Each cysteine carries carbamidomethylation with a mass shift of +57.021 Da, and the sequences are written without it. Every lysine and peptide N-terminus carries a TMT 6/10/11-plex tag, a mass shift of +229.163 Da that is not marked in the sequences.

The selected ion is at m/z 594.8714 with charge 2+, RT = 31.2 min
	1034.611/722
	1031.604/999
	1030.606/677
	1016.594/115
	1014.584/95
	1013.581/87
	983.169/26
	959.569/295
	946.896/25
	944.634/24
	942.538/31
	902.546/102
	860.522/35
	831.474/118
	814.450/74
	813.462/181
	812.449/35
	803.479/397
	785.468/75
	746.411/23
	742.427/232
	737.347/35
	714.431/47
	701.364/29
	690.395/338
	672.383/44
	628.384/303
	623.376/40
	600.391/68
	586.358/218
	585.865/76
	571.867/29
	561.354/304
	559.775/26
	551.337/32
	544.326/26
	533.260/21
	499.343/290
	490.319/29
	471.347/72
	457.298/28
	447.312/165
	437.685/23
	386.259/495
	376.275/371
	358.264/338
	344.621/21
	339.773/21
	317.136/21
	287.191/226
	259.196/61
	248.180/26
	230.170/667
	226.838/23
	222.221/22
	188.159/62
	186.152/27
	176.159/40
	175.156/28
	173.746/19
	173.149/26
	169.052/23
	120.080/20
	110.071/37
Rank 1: GVIENAK
ID confidence: very high, 99%
Other contenders: n/a
Calculated mass: 1187.7280 Da
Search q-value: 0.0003
From protein: MICOS complex subunit MIC60 (IMMT, A0ABI7VZU1)
Residues: 306-312
Neutral mass: 1187.728 Da
Order not fixed by the main ion series: none
Fragment matches: 230.170 tag ion, 259.196 a1, 287.191 b1, 358.264 a2, 376.275 y1, 386.259 b2, 447.312 y2, 471.347 a3, 499.343 b3, 544.326 y3-NH3, 561.354 y3, 585.865 prec-H2O++, 586.358 prec-NH3++, 600.391 a4, 628.384 b4, 672.383 y4-H2O, 690.395 y4, 714.431 a5, 742.427 b5, 785.468 y5-H2O, 803.479 y5, 813.462 b6, 902.546 y6

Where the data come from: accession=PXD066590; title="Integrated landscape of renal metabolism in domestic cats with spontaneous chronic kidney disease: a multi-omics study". Taxonomy: Felis catus. Conditions of this sample: material: kidney cortex. Proteins were proteolysed with trypsin. The experiment used Orbitrap Fusion Lumos as its mass spectrometer.